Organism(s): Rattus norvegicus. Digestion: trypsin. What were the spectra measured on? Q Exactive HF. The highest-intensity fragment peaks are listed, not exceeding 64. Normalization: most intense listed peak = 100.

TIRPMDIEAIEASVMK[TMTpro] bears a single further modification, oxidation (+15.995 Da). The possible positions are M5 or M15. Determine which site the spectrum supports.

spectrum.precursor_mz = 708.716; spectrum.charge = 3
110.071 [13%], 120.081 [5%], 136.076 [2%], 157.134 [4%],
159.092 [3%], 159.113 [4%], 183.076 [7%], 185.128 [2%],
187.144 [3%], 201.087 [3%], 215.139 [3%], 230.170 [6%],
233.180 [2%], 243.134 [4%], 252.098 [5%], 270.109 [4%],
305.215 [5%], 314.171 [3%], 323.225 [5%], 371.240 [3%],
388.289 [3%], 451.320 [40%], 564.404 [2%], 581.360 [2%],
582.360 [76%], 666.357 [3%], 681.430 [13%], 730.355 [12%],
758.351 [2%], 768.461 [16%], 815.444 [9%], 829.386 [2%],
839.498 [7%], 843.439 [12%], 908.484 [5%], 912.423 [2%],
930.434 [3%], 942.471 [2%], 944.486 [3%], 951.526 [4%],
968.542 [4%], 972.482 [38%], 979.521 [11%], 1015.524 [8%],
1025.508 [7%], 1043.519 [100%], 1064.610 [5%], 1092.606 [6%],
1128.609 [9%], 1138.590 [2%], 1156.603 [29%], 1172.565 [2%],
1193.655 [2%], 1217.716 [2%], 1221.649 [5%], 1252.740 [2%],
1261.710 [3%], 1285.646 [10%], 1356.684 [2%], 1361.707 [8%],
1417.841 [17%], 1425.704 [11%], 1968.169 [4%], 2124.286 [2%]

y(2) at 582.360, b(8) at 972.482 and b(9) at 1043.519 can be explained by M5 but not by M15. With the modification at M5, the peptide reads TIRPM[Oxidation]DIEAIEASVMK[TMTpro].

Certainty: highly likely
Next best: TIRP[Oxidation]MDIEAIEASVMK[TMTpro] - less likely
Ions assigned, taking the likeliest candidate:
b(9): 1043.519
y(2): 582.360
y(1): 451.320
b(8): 972.482
b(10): 1156.603
y(4): 768.461
y(3): 681.430
b(6): 730.355
b(7): 843.439
b(13)-18: 1425.704
b(9)-64: 979.521
b(11): 1285.646
a(7): 815.444
a(10): 1128.609
a(9): 1015.524
b(9)-18: 1025.508
y(5): 839.498
int EA-18: 183.076
b(10)-64: 1092.606
b(8)-64: 908.484
b(11)-64: 1221.649
whole tag: 305.215
int IE: 243.134
int AI-28: 157.134
y(6): 968.542
b(3): 371.240
a(2): 187.144
b(2): 215.139
a(8): 944.486
int IEA: 314.171
int EA: 201.087
b(6)-64: 666.357
int AI: 185.128
b(12): 1356.684
b(10)-18: 1138.590